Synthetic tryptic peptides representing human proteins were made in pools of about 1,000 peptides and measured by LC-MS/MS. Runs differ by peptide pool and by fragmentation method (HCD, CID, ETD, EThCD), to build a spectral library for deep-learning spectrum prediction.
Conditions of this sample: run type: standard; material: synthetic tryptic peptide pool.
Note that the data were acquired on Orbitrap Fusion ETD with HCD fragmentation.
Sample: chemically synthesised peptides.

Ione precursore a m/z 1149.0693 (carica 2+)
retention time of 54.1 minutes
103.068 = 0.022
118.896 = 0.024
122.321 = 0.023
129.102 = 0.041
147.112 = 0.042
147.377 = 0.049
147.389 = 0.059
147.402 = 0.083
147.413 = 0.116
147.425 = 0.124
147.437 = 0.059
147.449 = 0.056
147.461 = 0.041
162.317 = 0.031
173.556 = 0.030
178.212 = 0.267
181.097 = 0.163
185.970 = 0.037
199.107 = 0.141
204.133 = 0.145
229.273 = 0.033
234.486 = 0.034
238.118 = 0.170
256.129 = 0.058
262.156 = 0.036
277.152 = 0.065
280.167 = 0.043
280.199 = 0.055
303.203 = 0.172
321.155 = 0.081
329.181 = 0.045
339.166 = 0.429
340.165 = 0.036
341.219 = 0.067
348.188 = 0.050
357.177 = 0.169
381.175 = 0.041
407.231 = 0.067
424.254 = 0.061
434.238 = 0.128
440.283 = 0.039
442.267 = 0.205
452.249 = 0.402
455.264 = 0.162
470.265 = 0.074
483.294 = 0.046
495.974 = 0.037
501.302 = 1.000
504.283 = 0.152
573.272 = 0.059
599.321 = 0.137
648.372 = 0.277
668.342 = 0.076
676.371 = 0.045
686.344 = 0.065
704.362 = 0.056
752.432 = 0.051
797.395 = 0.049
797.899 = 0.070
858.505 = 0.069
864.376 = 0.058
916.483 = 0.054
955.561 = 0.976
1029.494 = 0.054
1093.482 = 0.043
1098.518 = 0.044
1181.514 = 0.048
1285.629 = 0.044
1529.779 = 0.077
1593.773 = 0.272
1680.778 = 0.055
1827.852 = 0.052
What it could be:
#1 TGPTIFSPFC[Carbamidomethyl]SM[Oxidation]PPLFPTVGK	firm, 98%
PTMs: carbamidomethylation on C10 and oxidation on M12
Elemental formula: C107H161N23O29S2
Calculated monoisotopic mass: 2296.1272 Da
Mass error: -1.4 ppm
Bond coverage: 11 of 20
Observed mass: 2296.124 Da
Residues the ladder does not order: T1-P3, F6-S7, P8-M12, P14-L15, P17-T18
Identified fragments:
ion	m/z
y5	501.302
y9	955.561
b4-H2O	339.166
b5-H2O	452.249
y6	648.372
y14	1593.773
a5	442.267
y3	303.203
b3-H2O	238.118
b4	357.177
int PT-H2O	181.097
int PPLF	455.264
y2	204.133
int PT	199.107
b6-H2O	599.321
y14-CH4SO	1529.779
b5	470.265
y14++ isotope	797.899
y8	858.505
b7-H2O	686.344
b3	256.129
b7	704.362
y16	1827.852
int IFS	348.188
y14++	797.395
y5-H2O	483.294
a7	676.371
a4	329.181
y1	147.112
y1-H2O	129.102
b4-H2O isotope	340.165